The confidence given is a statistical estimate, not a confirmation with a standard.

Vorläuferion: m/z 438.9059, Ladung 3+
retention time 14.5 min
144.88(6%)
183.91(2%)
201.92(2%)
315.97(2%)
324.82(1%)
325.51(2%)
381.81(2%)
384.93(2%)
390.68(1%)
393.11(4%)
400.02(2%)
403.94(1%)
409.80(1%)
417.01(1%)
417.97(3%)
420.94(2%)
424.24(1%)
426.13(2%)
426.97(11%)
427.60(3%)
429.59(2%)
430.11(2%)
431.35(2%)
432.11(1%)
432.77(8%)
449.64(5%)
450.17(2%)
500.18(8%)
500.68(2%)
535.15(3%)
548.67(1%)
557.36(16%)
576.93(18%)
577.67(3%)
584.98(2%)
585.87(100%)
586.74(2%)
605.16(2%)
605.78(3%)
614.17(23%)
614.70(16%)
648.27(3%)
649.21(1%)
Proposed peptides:
1. SGGNTLHLVSTTK (near certain)
Calculated mass: 1313.6939 Da
Precursor error: +1.5 ppm
Intensity explained: 68%
Protein match: Apolipoprotein B-100 (APOB, P04114)
Residues: 937-949
Organism: Homo sapiens
Measured neutral mass: 1313.696 Da
Order taken from the database: V9-K13
Annotated peaks:
- b2, 144.88
- b4, 315.97
- y7(2+), 393.11
- y8(2+), 449.64
- y9(2+), 500.18
- y5, 535.15
- y10(2+), 557.36
- y11-H2O(2+), 576.93
- y11(2+), 585.87
- y12(2+), 614.17
- y6, 648.27
- y6 isotope, 649.21

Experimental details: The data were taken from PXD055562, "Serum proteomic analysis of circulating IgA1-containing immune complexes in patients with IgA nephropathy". Source species: Homo sapiens. The sample was digested using trypsin. MS instrument: LTQ Orbitrap Velos. Fragment m/z values are accurate only to about 0.5.